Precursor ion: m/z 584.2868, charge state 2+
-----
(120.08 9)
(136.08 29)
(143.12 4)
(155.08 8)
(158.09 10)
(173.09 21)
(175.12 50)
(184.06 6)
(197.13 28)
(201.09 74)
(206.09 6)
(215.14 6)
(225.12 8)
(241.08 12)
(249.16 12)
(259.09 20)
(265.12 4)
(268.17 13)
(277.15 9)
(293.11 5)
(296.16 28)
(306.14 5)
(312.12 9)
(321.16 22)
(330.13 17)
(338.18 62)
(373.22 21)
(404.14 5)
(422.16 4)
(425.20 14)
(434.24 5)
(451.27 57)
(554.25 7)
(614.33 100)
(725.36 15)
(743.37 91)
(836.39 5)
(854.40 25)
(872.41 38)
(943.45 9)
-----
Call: [Gln->pyro-Glu]-QLAEEYLYR
Confidence: 0.99
Modified residues: cyclisation to pyroglutamate on the N-terminus; Calculated monoisotopic mass: 1166.5608 Da; Source protein: Matrix metalloproteinase-9 (MMP9, P14780); Residues: 43-51; Neutral mass: 1166.559 Da; Order taken from the database: Q1-L2
Fragment matches: {"immonium Y": 136.08, "y1-NH3": 158.09, "internal AE-CO": 173.09, "y1": 175.12, "a2": 197.13, "internal AE": 201.09, "b2": 225.12, "internal EE-H2O": 241.08, "internal YL-CO": 249.16, "internal EE": 259.09, "internal EY-CO": 265.12, "a3": 268.17, "internal YL": 277.15, "internal EY": 293.11, "b3": 296.16, "internal AEE-H2O": 312.12, "y2-NH3": 321.16, "internal AEE": 330.13, "y2": 338.18, "internal EEY-H2O": 404.14, "internal EEY": 422.16, "b4": 425.20, "y3-NH3": 434.24, "y3": 451.27, "b5": 554.25, "y4": 614.33, "y5-H2O": 725.36, "y5": 743.37, "y6-H2O": 854.40, "y6": 872.41, "y7": 943.45}

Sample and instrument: The material is from Homo sapiens. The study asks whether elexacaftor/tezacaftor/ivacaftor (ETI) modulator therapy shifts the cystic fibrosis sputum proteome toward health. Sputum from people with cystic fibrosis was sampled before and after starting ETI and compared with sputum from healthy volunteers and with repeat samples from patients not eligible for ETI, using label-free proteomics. Experimental condition: material: sputum. Digested with trypsin. Acquired on Q Exactive HF.